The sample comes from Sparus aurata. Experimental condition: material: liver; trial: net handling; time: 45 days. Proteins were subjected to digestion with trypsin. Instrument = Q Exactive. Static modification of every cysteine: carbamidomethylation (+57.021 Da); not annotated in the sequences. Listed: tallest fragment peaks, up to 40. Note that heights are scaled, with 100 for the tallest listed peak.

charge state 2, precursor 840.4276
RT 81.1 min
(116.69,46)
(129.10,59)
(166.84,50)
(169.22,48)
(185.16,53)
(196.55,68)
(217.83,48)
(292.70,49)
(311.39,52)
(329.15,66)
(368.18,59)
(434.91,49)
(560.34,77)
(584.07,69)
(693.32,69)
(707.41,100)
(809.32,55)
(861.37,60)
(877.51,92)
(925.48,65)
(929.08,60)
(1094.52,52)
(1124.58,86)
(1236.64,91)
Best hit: STTGPTEEGLFLQTAK (fairly high, 90%)
Theoretical neutral mass: 1678.8414 Da; Share of listed intensity explained: 32%; Bonds covered: 4 of 15; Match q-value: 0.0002; Protein: Acyl-CoA dehydrogenase family member 11 (ACAD11, A0A671WI08); Taxon: Sparus aurata; Measured neutral mass: 1678.841 Da; Stretches of unproven order: S1-P5, T6-E8, G9-L10, L12-K16
Ion assignments:
(116.69,46) (?)
(129.10,59) (y1-H2O)
(166.84,50) (?)
(169.22,48) (?)
(185.16,53) (?)
(196.55,68) (?)
(217.83,48) (?)
(292.70,49) (?)
(311.39,52) (?)
(329.15,66) (b4-H2O)
(368.18,59) (?)
(434.91,49) (?)
(560.34,77) (y5)
(584.07,69) (?)
(693.32,69) (?)
(707.41,100) (y6)
(809.32,55) (?)
(861.37,60) (?)
(877.51,92) (y8)
(925.48,65) (?)
(929.08,60) (?)
(1094.52,52) (?)
(1124.58,86) (?)
(1236.64,91) (y11)